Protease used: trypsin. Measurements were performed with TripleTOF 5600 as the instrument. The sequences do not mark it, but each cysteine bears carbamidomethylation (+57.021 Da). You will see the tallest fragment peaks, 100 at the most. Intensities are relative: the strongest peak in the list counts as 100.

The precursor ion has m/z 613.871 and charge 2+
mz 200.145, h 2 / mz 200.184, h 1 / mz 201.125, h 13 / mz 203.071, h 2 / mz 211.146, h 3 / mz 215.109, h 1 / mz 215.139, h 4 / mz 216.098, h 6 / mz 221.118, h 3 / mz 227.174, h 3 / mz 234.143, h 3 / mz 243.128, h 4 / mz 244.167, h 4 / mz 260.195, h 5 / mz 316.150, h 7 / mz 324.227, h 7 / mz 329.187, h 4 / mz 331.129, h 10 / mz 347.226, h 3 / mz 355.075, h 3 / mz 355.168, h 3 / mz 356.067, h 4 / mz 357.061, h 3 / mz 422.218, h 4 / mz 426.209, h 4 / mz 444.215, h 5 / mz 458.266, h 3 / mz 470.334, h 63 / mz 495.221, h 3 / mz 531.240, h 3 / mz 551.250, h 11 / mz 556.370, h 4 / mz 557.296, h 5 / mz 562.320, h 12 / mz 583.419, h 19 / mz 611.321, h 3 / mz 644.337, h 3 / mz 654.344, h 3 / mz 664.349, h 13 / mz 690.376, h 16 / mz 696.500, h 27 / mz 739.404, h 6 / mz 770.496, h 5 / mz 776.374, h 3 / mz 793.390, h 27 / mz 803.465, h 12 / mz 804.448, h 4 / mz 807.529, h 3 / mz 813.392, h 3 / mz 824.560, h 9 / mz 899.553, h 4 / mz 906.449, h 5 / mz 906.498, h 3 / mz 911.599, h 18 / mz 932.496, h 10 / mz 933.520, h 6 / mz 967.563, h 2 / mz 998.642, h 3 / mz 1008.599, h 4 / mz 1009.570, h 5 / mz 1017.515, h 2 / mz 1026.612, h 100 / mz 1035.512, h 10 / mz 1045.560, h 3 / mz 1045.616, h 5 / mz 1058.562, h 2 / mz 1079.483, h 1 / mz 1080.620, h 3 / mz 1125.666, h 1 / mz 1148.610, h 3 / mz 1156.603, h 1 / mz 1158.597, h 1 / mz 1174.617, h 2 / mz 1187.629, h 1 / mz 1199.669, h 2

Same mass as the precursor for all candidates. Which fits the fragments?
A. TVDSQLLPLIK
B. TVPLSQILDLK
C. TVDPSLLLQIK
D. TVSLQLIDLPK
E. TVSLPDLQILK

Option A. Matched ions (b and y): 14 for A, 6 for B, 8 for C, 5 for D and 6 for E.

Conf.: secure, 99%
Assigned peaks: 201.13 [b2]; 211.15 [int(LP)]; 216.10 [int(SQ)]; 227.17 [int(LL)]; 260.20 [y2]; 316.15 [b3]; 324.23 [int(LLP)]; 470.33 [y4]; 531.24 [b5]; 583.42 [y5]; 644.34 [b6]; 696.50 [y6]; 739.40 [b7-H2O]; 807.53 [y7-NH3]; 824.56 [y7]; 911.60 [y8]; 967.56 [b9]; 1008.60 [y9-H2O]; 1026.61 [y9]; 1080.62 [b10]; 1125.67 [y10]